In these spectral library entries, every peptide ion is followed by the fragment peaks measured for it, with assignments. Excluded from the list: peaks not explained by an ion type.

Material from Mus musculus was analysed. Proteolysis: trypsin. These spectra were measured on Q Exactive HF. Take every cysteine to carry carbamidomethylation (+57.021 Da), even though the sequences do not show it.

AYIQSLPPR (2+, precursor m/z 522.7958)
101.07 (int. 16) <Imm-Q>
136.08 (int. 100) <Imm-Y>
175.12 (int. 68) <y1>
207.11 (int. 88) <a2>
235.11 (int. 85) <b2>
340.20 (int. 12) <y6-H2O++>
352.20 (int. 10) <y3-NH3>
369.22 (int. 76) <y3>
482.31 (int. 13) <y4>
569.34 (int. 96) <y5>
680.37 (int. 14) <y6-NH3>
697.40 (int. 96) <y6>
810.48 (int. 47) <y7>
How sure: 0.99

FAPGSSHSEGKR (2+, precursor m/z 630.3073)
120.08 (int. 8) <Imm-F>
155.08 (int. 2) <int PG>
175.12 (int. 6) <y1>
191.12 (int. 9) <a2>
219.11 (int. 4) <b2>
360.24 (int. 2) <y3>
444.22 (int. 6) <y8++>
466.20 (int. 1) <int PGSSH>
472.73 (int. 7) <y9++>
512.25 (int. 7) <y10-H2O++>
521.26 (int. 100) <y10++>
556.77 (int. 6) <y11++>
576.31 (int. 4) <y5>
713.37 (int. 4) <y6>
800.40 (int. 3) <y7>
887.43 (int. 2) <y8>
944.45 (int. 4) <y9>
1041.51 (int. 15) <y10>
How sure: 0.99

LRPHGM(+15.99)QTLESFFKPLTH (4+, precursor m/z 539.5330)
101.07 (int. 2) <Imm-Q>
102.06 (int. 11) <Imm-E>
110.07 (int. 25) <Imm-H>
120.08 (int. 100) <Imm-F>
156.08 (int. 49) <y1>
183.15 (int. 4) <int PL-CO>
211.14 (int. 4) <int PL>
234.13 (int. 5) <y4++>
239.11 (int. 7) <y2-H2O>
253.17 (int. 12) <b2-NH3>
257.12 (int. 18) <y2>
270.19 (int. 8) <b2>
276.17 (int. 7) <int FK>
281.17 (int. 7) <b5++>
312.19 (int. 3) <int PLT>
418.71 (int. 5) <b7++>
449.25 (int. 4) <y4-H2O>
460.23 (int. 15) <b8-H2O++>
467.26 (int. 34) <y4>
469.24 (int. 15) <b8++>
504.30 (int. 8) <b4>
516.77 (int. 5) <b9-H2O++>
523.53 (int. 6) <p-CH4SO++++>
523.78 (int. 12) <p-CH4SO++++ 13C>
525.78 (int. 11) <b9++>
590.30 (int. 16) <b10++>
595.35 (int. 7) <y5>
624.81 (int. 17) <b11-H2O++>
633.82 (int. 13) <b11++>
698.34 (int. 8) <b12-H2O++>
742.42 (int. 6) <y6>
How sure: 0.99